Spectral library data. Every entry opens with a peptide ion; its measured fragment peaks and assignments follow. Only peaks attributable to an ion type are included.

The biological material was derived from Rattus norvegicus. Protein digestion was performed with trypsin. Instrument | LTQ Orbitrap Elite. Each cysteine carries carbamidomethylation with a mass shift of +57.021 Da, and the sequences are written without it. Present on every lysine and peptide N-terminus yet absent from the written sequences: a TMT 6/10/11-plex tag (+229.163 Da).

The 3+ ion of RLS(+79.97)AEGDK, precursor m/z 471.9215
102.055 ; intensité 134 [immonium E]
193.639 ; intensité 171 [b1²⁺]
230.170 ; intensité 699 [intact tag]
284.692 ; intensité 265 [b3-H3PO4²⁺]
376.276 ; intensité 520 [y1]
386.271 ; intensité 69 [b1]
439.262 ; intensité 999 [precursor-H3PO4³⁺]
491.303 ; intensité 87 [y2]
548.325 ; intensité 318 [y3]
677.374 ; intensité 74 [y4]
P(correct): 99%

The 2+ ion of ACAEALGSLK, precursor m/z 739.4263
230.170 ; intensité 999 [intact tag]
273.213 ; intensité 184 [a1]
301.207 ; intensité 224 [b1]
376.276 ; intensité 445 [y1]
433.241 ; intensité 77 [a2]
461.238 ; intensité 187 [b2]
489.360 ; intensité 123 [y2]
504.280 ; intensité 79 [a3]
532.274 ; intensité 136 [b3]
576.391 ; intensité 81 [y3]
633.321 ; intensité 100 [a4]
633.413 ; intensité 325 [y4]
661.318 ; intensité 328 [b4]
730.421 ; intensité 72 [precursor-H2O²⁺]
730.921 ; intensité 76 [precursor-H2O²⁺ iso1]
732.354 ; intensité 319 [b5]
746.497 ; intensité 149 [y5]
817.534 ; intensité 180 [y6]
845.438 ; intensité 226 [b6]
902.460 ; intensité 108 [b7]
946.578 ; intensité 87 [y7]
961.502 ; intensité 50 [a8]
989.491 ; intensité 146 [b8]
1017.616 ; intensité 108 [y8]
1102.580 ; intensité 54 [b9]
1177.647 ; intensité 119 [y9]
P(correct): 99%